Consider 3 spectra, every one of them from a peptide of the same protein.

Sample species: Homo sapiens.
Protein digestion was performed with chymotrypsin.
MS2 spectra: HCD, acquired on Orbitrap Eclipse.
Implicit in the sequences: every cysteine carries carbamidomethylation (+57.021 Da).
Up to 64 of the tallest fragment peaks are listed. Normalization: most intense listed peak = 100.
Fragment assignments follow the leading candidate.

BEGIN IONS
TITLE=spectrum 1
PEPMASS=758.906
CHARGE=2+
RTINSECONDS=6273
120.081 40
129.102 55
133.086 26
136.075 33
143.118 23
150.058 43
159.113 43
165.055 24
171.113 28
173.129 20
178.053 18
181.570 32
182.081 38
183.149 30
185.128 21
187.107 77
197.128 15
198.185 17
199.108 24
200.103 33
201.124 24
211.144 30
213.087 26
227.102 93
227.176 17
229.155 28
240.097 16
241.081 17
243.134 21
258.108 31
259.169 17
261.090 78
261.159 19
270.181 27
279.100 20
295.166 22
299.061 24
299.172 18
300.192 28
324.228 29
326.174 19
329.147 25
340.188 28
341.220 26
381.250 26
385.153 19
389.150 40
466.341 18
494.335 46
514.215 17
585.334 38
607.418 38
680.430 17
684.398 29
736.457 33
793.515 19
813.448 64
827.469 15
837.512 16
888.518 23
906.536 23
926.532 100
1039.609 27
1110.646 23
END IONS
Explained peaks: 150.058 -> y1, 279.100 -> y2, 171.113 -> b2, 299.172 -> b3, 585.334 -> b6, 684.398 -> b7, 813.448 -> b8, 926.532 -> b9, 1039.609 -> b10, 1110.646 -> b11, 261.090 -> y2-H2O, 389.150 -> y3-H2O, 143.118 -> a2, 329.147 -> internal AQE
Top candidate: GLQSKAVEILAQEM
Probability: 99%

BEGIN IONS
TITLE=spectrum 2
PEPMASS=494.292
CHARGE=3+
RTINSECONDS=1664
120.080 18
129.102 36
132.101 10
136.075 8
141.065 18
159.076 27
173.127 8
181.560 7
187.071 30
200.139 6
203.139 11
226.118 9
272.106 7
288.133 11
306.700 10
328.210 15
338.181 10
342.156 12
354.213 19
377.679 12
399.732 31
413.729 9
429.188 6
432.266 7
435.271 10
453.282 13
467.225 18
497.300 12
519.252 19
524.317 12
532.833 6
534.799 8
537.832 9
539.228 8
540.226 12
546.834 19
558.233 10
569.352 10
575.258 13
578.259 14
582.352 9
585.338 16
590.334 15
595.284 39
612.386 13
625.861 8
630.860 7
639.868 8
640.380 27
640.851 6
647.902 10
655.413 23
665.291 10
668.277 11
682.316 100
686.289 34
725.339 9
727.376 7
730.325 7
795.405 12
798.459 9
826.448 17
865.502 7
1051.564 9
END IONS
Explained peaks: 132.101 -> y1, 203.139 -> y2, 655.413 -> y7, 328.210 -> y7++, 612.386 -> y12++, 647.902 -> y13++, 432.266 -> y13+++, 187.071 -> b2, 727.376 -> b7, 826.448 -> b8, 413.729 -> b8++, 1051.564 -> b11, 590.334 -> b12++, 639.868 -> b13++, 865.502 -> y9-NH3, 630.860 -> b13-H2O++, 159.076 -> a2, 798.459 -> a8, 226.118 -> internal PGA, 354.213 -> internal PGAK, 453.282 -> internal PGAKV, 524.317 -> internal PGAKVA
Top candidate: GEAGKRQVPGAKVAL
Probability: 99%

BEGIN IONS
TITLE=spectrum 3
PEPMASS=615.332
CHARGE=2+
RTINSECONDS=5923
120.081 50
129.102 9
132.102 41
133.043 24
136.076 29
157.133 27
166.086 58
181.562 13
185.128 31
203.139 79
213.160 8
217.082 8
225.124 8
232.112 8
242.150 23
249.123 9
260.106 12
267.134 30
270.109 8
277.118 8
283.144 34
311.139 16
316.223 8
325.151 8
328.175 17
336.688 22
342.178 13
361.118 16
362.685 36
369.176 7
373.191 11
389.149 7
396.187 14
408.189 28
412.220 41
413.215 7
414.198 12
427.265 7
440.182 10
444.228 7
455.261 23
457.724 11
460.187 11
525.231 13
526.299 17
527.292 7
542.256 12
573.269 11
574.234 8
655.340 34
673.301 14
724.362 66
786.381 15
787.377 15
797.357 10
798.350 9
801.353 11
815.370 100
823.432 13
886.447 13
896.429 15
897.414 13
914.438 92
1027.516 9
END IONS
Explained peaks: 132.102 -> y1, 203.139 -> y2, 316.223 -> y3, 242.150 -> b2, 455.261 -> b5, 526.299 -> b6, 655.340 -> b7, 815.370 -> b8, 914.438 -> b9, 1027.516 -> b10, 185.128 -> y2-H2O, 225.124 -> b2-NH3, 797.357 -> b8-H2O, 798.350 -> b8-NH3, 896.429 -> b9-H2O, 897.414 -> b9-NH3, 427.265 -> a5, 787.377 -> a8, 886.447 -> a9, 342.178 -> internal QGGV, 361.118 -> internal AEC, 373.191 -> internal CVL, 389.149 -> internal ECV, 444.228 -> internal CVLA, 460.187 -> internal VAEC, 133.043 -> imm. C(cam)
Top candidate: IQGGVAECVLAL
Probability: 99%

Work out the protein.
Sterol carrier protein 2 (SCP2, P22307).

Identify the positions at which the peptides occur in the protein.
IQGGVAECVLAL (108-119), GLQSKAVEILAQEM (246-259), GEAGKRQVPGAKVAL (374-388).

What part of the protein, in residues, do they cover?
Sequence coverage is 7% (41 of 547 residues).